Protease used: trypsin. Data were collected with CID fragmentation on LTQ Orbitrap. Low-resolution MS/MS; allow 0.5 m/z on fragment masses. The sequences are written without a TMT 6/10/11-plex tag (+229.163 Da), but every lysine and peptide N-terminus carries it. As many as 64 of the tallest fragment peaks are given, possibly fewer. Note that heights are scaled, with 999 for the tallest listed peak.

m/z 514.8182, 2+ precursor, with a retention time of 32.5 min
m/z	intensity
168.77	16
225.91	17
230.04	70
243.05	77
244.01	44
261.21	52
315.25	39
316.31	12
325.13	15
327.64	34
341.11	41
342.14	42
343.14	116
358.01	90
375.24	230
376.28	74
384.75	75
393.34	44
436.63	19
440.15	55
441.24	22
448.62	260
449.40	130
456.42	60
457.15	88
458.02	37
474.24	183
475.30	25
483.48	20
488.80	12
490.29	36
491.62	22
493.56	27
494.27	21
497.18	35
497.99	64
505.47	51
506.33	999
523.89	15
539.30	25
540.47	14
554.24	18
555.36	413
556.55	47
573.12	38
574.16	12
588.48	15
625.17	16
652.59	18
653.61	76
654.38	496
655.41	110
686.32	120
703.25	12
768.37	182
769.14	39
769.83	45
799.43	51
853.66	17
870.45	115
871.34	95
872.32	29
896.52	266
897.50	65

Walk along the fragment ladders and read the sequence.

The precursor at m/z 514.8182 with charge 2+ has a neutral mass of 1027.622 Da.

y series, reading in from the C-terminus, initial value water plus a proton (19.018):
y2 261.21: +242.19 = possibly E + L/I, or N + Q (order not shown)
y3 375.24: +114.03 = N
y4 474.24: +99.00 = V
y5 573.12: +98.88 = V
y6 686.32: +113.20 = L/I
How far from the last y ion to MH+? 342.31 = L/I with the terminal +229.16

b ladder, starting at 1.007 for a proton, read from the N-terminus:
b1 343.14: +342.13 = L/I with the terminal +229.16
b2 456.42: +113.28 = L/I
b3 555.36: +98.94 = V
b4 654.38: +99.02 = V
b5 768.37: +113.99 = N
b6 896.52: +128.15 = Q
Step from the last b ion to MH+ less water: 114.10 = N

The spectrum matches LIVVNQN, whose calculated mass is 1027.623 Da. Caveat: nothing in these steps tells L from I.

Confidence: high, 95%
Peak assignments: 243.05 = y2-H2O, 261.21 = y2, 315.25 = a1, 343.14 = b1, 358.01 = y3-NH3, 375.24 = y3, 376.28 = y3 iso1, 456.42 = b2, 457.15 = y4-NH3, 458.02 = y4-NH3 iso1, 474.24 = y4, 475.30 = y4 iso1, 555.36 = b3, 556.55 = b3 iso1, 573.12 = y5, 574.16 = y5 iso1, 654.38 = b4, 655.41 = b4 iso1, 686.32 = y6, 768.37 = b5, 896.52 = b6, 897.50 = b6 iso1